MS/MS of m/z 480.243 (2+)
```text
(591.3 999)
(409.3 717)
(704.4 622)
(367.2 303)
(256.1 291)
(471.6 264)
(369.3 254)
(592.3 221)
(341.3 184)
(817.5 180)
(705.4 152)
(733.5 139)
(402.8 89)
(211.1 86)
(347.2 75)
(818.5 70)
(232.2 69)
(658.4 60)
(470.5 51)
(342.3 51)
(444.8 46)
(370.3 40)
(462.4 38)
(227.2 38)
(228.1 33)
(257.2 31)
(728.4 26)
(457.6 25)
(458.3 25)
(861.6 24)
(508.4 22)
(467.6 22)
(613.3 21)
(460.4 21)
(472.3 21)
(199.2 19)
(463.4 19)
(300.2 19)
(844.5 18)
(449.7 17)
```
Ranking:
- AALIDEDGR, 0.99
PTMs: none; Monoisotopic mass: 958.4720 Da; Cleavages seen: 6 of 8; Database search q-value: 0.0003; Neutral mass: 958.471 Da; Residues whose order the peaks leave open: D5-E6, G8-R9
Explained peaks:
  232.2 y(2)
  256.1 b(3)
  341.3 a(4)
  347.2 y(3)
  369.3 b(4)
  370.3 b(4)+i
  409.3 y(7)(2+)
  444.8 y(8)(2+)
  458.3 y(4)-H2O
  591.3 y(5)
  592.3 y(5)+i
  613.3 b(6)
  704.4 y(6)
  705.4 y(6)+i
  728.4 b(7)
  817.5 y(7)
  818.5 y(7)+i

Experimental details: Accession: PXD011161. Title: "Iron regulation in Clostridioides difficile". Taxon: Clostridioides difficile 050-P50-2011. The study examines how Clostridioides difficile adapts to iron limitation and what role the ferric uptake regulator Fur plays, using transcriptomics, proteomics and metabolomics. Wild type and a fur mutant were grown in minimal medium with low (0.2 µM) or high (15 µM) iron and harvested in exponential phase. Digested with trypsin. Measured on LTQ Orbitrap Elite (CID). Fragments were measured at unit resolution, so match them within 0.5 m/z.